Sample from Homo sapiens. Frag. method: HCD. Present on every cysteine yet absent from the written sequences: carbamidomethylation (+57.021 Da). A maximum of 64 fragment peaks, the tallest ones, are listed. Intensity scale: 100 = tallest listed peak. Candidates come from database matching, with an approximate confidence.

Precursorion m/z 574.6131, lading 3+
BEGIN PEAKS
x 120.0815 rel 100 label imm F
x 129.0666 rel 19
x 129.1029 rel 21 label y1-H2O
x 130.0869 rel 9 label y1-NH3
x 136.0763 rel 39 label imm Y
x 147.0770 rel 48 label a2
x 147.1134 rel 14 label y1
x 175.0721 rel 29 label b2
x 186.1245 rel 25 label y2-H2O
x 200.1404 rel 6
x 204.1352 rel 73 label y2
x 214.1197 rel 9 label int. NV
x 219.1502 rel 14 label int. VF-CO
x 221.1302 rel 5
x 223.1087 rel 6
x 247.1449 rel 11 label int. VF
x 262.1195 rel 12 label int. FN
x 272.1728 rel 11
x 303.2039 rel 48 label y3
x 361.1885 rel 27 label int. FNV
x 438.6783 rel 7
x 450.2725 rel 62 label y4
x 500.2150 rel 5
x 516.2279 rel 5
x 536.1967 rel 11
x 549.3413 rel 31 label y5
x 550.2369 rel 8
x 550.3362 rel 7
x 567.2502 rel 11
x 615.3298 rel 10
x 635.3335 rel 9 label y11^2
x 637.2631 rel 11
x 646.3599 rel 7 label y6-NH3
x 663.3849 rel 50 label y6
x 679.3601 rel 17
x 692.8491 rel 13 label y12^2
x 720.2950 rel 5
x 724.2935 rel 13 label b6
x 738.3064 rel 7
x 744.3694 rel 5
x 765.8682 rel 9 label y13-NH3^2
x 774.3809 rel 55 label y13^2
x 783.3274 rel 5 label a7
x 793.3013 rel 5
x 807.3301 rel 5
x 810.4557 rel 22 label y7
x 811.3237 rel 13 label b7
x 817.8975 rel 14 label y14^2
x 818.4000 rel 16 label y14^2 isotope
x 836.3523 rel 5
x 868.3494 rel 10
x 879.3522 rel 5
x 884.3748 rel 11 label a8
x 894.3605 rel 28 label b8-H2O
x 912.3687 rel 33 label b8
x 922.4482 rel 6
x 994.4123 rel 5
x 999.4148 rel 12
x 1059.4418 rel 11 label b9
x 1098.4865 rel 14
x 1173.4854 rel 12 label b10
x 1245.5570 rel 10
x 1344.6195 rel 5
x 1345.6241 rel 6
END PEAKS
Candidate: SSYDRDSTFNVFVGK (99%)
Mods: none; Molecular formula: C76H112N20O26; Calculated monoisotopic mass: 1720.8057 Da; Error: +6.8 ppm; Explained intensity: 78%; Bond coverage: 13 of 14; Protein match: Peptidyl-prolyl cis-trans isomerase FKBP9 (FKBP9, O95302); Residues: 73-87; Organism: Homo sapiens; Observed mass: 1720.817 Da